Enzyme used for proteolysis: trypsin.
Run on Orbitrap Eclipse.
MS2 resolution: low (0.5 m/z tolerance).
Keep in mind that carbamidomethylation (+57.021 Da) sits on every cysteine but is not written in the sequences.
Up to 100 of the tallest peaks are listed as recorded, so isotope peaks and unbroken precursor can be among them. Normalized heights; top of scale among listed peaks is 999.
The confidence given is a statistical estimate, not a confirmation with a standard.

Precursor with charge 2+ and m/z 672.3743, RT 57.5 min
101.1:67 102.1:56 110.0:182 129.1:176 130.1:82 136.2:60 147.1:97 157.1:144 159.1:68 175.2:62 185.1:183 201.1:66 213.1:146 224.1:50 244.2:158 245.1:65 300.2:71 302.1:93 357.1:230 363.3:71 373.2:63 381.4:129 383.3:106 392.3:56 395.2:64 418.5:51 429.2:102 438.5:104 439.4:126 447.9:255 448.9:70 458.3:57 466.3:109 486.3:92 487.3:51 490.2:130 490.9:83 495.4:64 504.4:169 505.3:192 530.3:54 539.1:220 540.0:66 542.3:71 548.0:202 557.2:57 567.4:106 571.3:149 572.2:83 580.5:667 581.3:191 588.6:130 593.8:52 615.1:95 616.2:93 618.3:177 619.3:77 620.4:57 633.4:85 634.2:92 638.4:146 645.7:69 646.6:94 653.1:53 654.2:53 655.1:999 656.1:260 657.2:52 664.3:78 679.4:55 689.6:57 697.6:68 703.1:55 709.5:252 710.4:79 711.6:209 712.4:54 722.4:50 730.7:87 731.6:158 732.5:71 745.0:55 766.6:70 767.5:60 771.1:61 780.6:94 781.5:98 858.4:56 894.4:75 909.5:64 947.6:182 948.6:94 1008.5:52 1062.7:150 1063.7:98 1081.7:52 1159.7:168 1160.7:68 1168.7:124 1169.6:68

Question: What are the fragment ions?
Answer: y1 at 147.1; y4 at 418.5; y5 at 505.3; y6 at 618.3; y7 at 731.6; y9 at 947.6; y10 at 1062.7; y11 at 1159.7; y11++ at 580.5; b2 at 185.1; y1-H2O at 129.1; y3-NH3 at 300.2; b5-H2O at 466.3; a2 at 157.1; y6 13C at 619.3; y7 13C at 732.5; y9 13C at 948.6; y10 13C at 1063.7; y11 13C at 1160.7

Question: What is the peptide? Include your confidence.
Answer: IAPDSEILSTAVK (99%)

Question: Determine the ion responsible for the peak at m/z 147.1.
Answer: m/z 147.1 is identified as y1, representing the last residue (K), charge 1+.

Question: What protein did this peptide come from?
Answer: Clu domain-containing protein (TGME49_240380, S8F7I2), residues 4608 to 4620.